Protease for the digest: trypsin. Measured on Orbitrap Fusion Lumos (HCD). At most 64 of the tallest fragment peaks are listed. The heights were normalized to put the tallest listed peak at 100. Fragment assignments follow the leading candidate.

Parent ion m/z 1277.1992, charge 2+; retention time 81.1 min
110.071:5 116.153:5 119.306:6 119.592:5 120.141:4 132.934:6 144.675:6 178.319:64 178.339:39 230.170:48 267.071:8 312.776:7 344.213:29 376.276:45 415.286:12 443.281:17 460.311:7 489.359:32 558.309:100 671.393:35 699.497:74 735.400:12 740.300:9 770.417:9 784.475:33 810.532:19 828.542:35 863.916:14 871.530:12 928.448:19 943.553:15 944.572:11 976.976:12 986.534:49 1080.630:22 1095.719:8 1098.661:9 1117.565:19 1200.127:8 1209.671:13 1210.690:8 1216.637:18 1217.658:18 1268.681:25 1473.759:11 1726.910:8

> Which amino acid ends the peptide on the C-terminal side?
Lysine (K).

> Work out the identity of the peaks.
{"376.276": "y1", "489.359": "y2", "699.497": "y4", "828.542": "y5", "1080.630": "y7", "1209.671": "y8", "344.213": "b1", "443.281": "b2", "558.309": "b3", "671.393": "b4", "784.475": "b5", "986.534": "b7", "1117.565": "b8", "1216.637": "b9", "1473.759": "b11", "810.532": "y5-H2O", "415.286": "a2", "1268.681": "parent-NH3++", "110.071": "Imm-H", "230.170": "cleaved tag"}

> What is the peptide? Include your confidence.
[TMT6plex]-NVDLLSDMVQEHDEPILK[TMT6plex]
Match confidence: 90%